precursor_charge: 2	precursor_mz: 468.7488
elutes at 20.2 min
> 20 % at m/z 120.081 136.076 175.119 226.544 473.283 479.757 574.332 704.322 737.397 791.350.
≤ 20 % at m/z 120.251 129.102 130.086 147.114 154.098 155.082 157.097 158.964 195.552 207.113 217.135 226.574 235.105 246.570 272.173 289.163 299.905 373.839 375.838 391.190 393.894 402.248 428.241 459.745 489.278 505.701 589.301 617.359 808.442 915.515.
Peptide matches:
  QAYTALNR, 99%
Modifications: none; Formula: C40H65N13O13; Calculated mass: 935.4825 Da; Share of listed intensity explained: 26%; Protein: VHS domain-containing protein (FOMPIDRAFT_1023235, S8FJH0); Observed mass: 935.483 Da
Fragment matches: 136.076 [imm Y], 175.119 [y1], 289.163 [y2], 402.248 [y3], 459.745 [p-H2O++], 473.283 [y4], 574.332 [y5], 737.397 [y6], 808.442 [y7]

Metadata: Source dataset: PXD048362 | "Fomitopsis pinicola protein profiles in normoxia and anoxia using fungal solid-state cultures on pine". Sample source (organism): Fomitopsis pinicola. For digestion, trypsin was used. Instrument used: Orbitrap Exploris 480.